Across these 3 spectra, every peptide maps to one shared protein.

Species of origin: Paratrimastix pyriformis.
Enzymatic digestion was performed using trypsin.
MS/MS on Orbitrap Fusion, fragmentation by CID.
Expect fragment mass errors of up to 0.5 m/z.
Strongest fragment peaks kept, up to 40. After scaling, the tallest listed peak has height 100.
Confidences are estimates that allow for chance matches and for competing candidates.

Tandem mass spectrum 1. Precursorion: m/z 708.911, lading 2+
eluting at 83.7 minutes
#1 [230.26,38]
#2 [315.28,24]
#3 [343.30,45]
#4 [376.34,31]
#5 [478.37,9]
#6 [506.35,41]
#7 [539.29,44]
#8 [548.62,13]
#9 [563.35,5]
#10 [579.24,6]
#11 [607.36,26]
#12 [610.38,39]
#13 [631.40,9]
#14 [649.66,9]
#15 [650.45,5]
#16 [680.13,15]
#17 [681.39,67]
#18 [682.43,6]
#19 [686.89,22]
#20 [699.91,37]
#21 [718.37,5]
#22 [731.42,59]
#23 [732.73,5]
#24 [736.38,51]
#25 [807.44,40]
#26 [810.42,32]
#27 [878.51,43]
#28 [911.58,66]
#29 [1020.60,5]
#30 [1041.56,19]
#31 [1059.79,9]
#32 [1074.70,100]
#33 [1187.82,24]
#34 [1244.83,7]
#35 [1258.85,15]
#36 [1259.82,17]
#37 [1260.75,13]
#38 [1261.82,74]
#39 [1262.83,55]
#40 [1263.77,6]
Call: [+229.1629]-LYTEAAYK[+229.1629]
Confidence: firm
Other possibilities: none
Annotation:
y1 +K[+229.1629]: 376.34
y2 +Y: 539.29
y3 +A: 610.38
y4 +A: 681.39
y5 +E: 810.42
y6 +T: 911.58
y7 +Y: 1074.70
b1 +[+229.1629]-L: 343.30
b2 +Y: 506.35
b3 +T: 607.36
b4 +E: 736.38
b5 +A: 807.44
b6 +A: 878.51
b7 +Y: 1041.56
b4-H2O: 718.37
a1: 315.28
a2: 478.37
a3: 579.24
precursor-H2O++: 699.91
y4 M+1: 682.43

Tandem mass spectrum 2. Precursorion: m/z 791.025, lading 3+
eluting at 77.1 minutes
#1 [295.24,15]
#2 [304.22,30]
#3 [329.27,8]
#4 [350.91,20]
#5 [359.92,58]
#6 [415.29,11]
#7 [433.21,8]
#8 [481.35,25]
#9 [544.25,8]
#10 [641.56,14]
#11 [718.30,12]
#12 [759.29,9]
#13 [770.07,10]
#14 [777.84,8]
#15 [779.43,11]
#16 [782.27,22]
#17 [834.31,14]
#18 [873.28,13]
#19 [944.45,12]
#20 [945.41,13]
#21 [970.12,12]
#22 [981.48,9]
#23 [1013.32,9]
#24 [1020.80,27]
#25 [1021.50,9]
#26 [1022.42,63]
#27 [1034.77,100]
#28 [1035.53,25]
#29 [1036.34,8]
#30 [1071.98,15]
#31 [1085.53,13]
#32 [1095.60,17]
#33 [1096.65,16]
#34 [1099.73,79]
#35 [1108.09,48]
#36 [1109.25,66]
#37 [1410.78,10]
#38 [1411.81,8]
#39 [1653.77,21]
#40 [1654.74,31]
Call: [+229.1629]-VGC[+57.0215]GSSGFNWEAGDEREER
Confidence: firm
Other possibilities: none
Annotation:
y2 +ER: 304.22
y3 +E: 433.21
y4++ +R: 295.24
y5 +E: 718.30
y5++: 359.92
y8++ +AGD: 481.35
b1 +[+229.1629]-V: 329.27
b7: 834.31
b8 +F: 981.48
b9 +N: 1095.60
b10++ +W: 641.56
b11 +E: 1410.78
b13++ +AG: 770.07
b14 +D: 1653.77
b16++ +ER: 970.12
b17++ +E: 1034.77
y3-H2O: 415.29
y7-NH3: 873.28
y8-NH3: 944.45
b6-H2O: 759.29
b11 M+1: 1411.81

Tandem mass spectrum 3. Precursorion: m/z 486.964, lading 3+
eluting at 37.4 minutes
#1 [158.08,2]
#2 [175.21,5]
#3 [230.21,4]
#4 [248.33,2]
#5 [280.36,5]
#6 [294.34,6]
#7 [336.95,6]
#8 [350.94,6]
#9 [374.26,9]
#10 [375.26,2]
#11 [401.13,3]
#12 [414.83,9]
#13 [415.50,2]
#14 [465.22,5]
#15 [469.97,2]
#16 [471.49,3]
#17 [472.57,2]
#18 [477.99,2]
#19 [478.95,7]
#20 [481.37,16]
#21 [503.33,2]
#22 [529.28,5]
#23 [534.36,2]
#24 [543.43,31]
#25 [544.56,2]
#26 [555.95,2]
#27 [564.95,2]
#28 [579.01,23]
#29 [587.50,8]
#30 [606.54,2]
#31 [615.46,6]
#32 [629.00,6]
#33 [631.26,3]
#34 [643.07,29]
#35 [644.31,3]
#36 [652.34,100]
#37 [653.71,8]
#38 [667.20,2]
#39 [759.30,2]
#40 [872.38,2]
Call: [+229.1629]-K[+229.1629]IQQEAQR
Confidence: firm
Other possibilities: none
Annotation:
y1 +R: 175.21
y3 +AQ: 374.26
y4 +E: 503.33
y5 +Q: 631.26
y6 +Q: 759.30
y7 +I: 872.38
b1 +[+229.1629]-K[+229.1629]: 587.50
b1++: 294.34
b2++ +I: 350.94
b3++ +Q: 414.83
b4++ +Q: 478.95
b5++ +E: 543.43
b6++ +A: 579.01
b7++ +Q: 643.07
precursor-H2O+++: 481.37
y3 M+1: 375.26

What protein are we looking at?
RNA helicase (PAPYR_216, A0ABQ8UV61).

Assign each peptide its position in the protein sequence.
VGCGSSGFNWEAGDEREER (156-174), KIQQEAQR (398-405), LYTEAAYK (839-846).

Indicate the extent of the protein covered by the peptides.
35 of the 1149 residues, or 3%.